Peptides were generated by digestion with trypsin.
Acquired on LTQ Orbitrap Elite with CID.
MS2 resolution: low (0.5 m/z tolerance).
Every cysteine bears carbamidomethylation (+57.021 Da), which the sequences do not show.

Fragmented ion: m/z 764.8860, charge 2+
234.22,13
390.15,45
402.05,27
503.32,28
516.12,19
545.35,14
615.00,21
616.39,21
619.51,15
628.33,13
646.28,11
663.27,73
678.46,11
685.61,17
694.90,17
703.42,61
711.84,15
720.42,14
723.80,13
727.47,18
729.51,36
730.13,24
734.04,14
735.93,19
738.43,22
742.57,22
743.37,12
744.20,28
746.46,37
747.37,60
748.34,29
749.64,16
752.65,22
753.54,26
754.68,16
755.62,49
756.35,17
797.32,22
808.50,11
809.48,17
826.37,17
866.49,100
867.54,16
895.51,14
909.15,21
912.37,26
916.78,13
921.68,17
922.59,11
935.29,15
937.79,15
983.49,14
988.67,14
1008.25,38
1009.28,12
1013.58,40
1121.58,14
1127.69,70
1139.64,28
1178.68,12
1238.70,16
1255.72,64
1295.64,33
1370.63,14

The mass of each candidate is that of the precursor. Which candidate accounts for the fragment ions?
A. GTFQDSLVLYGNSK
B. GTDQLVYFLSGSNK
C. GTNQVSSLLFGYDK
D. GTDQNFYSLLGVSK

D. b and y ions matched in the spectrum: 6 for A, 8 for B, 4 for C and 19 for D.

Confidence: confident
Peak assignments:
ion	m/z
y2	234.22
y4	390.15
b4	402.05
y5	503.32
b5	516.12
y6	616.39
y11(2+)	628.33
b6-NH3	646.28
b6	663.27
y7	703.42
p-H2O(2+)	755.62
b7	826.37
y8	866.49
y8 M+1	867.54
y9	1013.58
b10-H2O	1121.58
y10	1127.69
b10	1139.64
y11	1255.72
b12	1295.64
y12	1370.63